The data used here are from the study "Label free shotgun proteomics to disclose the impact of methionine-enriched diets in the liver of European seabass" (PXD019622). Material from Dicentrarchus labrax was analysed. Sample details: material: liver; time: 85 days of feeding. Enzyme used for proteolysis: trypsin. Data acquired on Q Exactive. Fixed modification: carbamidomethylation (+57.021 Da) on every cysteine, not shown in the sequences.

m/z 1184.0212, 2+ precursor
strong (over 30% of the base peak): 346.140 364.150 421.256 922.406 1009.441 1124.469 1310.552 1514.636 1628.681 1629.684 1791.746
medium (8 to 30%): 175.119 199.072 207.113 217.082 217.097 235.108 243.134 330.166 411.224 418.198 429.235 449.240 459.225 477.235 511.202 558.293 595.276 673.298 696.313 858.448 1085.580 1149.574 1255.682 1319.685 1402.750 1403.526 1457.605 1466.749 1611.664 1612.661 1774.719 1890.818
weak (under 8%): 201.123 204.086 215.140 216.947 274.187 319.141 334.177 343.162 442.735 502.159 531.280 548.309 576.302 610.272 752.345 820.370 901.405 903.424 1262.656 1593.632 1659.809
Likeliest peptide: FSELVYNGFWDSPECDFVR
Reliability: 99%
Modifications: only the fixed ones; Monoisotopic mass: 2366.0314 Da; Mass error: -1.5 ppm; Intensity explained: 79%; Bonds covered: 15 of 18; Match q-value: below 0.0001
Matched peaks: {"y_1": 175.119, "int. SE-H2O": 199.072, "a_2": 207.113, "int. EL-CO": 215.140, "int. SE": 217.082, "b_2-H2O": 217.097, "b_2": 235.108, "int. EL": 243.134, "y_2": 274.187, "int. NGF": 319.141, "int. SEL": 330.166, "b_3-H2O": 346.140, "b_3": 364.150, "y_3": 421.256, "int. SELV": 429.235, "a_4": 449.240, "b_4-H2O": 459.225, "b_4": 477.235, "int. PECD": 502.159, "a_5": 548.309, "b_5-H2O": 558.293, "b_5": 576.302, "y_5": 696.313, "y_7": 922.406, "y_8": 1009.441, "y_9": 1124.469, "y_10": 1310.552, "y_11": 1457.605, "y_12": 1514.636, "y_13-NH3": 1611.664, "y_13-NH3 13C": 1612.661, "y_13": 1628.681, "y_13 13C": 1629.684, "y_14-NH3": 1774.719, "y_14": 1791.746, "y_15": 1890.818}